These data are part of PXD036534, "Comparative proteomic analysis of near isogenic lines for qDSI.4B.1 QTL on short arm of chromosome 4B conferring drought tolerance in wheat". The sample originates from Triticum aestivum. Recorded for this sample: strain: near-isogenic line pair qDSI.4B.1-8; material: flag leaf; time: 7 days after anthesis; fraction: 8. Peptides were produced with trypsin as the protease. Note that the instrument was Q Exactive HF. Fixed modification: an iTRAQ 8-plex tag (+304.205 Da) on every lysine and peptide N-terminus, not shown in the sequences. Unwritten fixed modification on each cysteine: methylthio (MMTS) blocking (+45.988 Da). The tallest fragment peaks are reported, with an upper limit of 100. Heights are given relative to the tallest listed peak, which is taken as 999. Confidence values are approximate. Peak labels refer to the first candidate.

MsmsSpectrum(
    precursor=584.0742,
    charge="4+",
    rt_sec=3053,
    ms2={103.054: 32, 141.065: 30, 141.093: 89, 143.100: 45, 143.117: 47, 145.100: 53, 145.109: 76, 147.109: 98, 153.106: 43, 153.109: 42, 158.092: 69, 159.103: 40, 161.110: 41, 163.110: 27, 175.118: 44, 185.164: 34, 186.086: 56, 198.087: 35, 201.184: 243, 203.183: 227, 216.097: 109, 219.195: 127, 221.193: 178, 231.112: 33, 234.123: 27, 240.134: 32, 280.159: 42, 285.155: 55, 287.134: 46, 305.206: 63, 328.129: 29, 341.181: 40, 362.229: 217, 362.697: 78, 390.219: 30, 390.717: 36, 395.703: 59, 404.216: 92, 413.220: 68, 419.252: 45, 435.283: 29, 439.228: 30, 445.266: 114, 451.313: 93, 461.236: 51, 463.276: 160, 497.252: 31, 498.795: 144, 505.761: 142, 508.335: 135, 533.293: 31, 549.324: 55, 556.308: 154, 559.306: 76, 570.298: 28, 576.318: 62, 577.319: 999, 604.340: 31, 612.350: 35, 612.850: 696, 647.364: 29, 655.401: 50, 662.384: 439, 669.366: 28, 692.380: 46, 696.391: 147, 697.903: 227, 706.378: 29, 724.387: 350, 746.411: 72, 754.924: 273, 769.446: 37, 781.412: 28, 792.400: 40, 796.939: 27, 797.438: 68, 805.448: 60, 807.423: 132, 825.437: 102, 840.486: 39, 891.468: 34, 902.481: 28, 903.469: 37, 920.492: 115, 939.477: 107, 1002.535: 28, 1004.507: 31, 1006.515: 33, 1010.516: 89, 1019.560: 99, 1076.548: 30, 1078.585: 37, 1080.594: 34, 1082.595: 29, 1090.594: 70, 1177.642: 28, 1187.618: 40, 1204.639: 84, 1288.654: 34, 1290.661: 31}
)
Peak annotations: 451.313 (y1 +K) | 508.335 (y2 +G) | 655.401 (y3 +F) | 769.446 (y4 +N) | 840.486 (y5 +A) | 498.795 (y6 2+ +R) | 556.308 (y7 2+ +D) | 612.850 (y8 2+ +I) | 662.384 (y9 2+ +V) | 697.903 (y10 2+ +A) | 754.924 (y11 2+ +N) | 805.448 (y12 2+ +T) | 362.229 (b1 +G) | 463.276 (b2 +T) | 577.319 (b3 +N) | 724.387 (b4 +F) | 825.437 (b5 +T) | 939.477 (b6 +N) | 1010.516 (b7 +A) | 604.340 (y8-NH3 2+) | 746.411 (y11-NH3 2+) | 796.939 (y12-NH3 2+) | 445.266 (b2-H2O) | 559.306 (b3-H2O) | 706.378 (b4-H2O) | 807.423 (b5-H2O) | 435.283 (a2) | 549.324 (a3) | 696.391 (a4) | 797.438 (a5) | 158.092 (internal-NA-CO) | 186.086 (internal-NA) | 198.087 (internal-TN-H2O) | 216.097 (internal-TN) | 285.155 (internal-NAV) | 287.134 (internal-TNA)
Top hit: GTNFTNAVIDRANFGK (prob. 0.99)
PTMs: only the fixed ones
Elemental formula: C89[13C]14H165N29[15N]2O30
Mass error: -3.1 ppm
Backbone bonds with an ion: 15 of 15
Order not shown by the fragments: none